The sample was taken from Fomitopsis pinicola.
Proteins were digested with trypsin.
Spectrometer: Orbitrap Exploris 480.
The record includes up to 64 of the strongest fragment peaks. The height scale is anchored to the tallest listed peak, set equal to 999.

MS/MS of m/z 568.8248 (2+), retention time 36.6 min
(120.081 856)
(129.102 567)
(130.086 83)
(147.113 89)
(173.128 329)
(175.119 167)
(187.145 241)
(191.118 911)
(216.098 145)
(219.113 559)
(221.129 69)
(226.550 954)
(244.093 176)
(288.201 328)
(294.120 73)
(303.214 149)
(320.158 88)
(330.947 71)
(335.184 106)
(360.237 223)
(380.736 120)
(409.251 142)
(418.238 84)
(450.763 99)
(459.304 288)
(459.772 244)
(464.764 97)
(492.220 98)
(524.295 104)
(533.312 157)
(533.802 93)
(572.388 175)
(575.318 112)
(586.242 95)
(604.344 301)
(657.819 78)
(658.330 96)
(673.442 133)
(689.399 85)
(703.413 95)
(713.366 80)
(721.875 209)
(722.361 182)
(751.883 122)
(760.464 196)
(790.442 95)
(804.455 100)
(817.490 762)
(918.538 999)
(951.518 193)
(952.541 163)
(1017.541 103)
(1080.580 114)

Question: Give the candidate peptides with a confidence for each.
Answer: AFTGSTLVGRK
Confidence: 0.99

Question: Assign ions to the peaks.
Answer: 147.113 y1, 303.214 y2, 360.237 y3, 459.304 y4, 572.388 y5, 673.442 y6, 760.464 y7, 380.736 y7²⁺, 817.490 y8, 409.251 y8²⁺, 918.538 y9, 459.772 y9²⁺, 533.312 y10²⁺, 219.113 b2, 320.158 b3, 129.102 y1-H2O, 130.086 y1-NH3, 450.763 y9-H2O²⁺, 524.295 y10-H2O²⁺, 191.118 a2, 120.081 imm. F

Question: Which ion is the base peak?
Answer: Identity of m/z 918.538: y9 - the last 9 residues (TGSTLVGRK), charge 1+.